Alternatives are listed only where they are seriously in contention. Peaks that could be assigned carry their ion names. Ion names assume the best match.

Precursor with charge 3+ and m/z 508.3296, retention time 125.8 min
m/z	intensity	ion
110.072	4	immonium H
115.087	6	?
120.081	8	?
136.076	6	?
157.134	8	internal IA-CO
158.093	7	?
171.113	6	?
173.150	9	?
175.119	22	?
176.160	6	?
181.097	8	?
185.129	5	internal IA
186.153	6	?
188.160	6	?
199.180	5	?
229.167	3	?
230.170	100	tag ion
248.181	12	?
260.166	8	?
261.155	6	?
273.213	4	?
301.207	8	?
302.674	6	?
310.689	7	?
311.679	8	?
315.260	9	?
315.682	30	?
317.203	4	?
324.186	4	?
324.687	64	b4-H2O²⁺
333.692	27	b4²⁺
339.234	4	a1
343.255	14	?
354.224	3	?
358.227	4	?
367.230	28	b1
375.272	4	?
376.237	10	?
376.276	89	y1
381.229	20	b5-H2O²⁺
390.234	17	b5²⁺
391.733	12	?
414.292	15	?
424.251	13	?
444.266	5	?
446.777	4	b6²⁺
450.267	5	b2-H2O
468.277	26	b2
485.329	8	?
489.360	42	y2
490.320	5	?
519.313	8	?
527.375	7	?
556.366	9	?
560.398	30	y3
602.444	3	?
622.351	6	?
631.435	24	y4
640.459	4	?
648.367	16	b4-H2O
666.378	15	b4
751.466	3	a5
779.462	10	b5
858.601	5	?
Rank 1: (+229.16)-HTPTLIAALK(+229.16), 0.99
Chemical formula: C65[13C]8H125N15[15N]2O17
Calculated monoisotopic mass: 1521.9648 Da
Matched intensity: 62%
Cleavages seen: 8 of 9
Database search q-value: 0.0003
Precursor neutral mass: 1521.967 Da
Stretches of unproven order: P3-T4

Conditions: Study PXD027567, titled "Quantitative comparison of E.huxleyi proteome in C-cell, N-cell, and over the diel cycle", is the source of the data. The sample was taken from Emiliania huxleyi. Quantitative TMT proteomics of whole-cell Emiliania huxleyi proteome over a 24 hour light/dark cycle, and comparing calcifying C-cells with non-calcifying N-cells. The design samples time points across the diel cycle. The peptides come from proteins digested with trypsin. Measured on Q Exactive HF (HCD).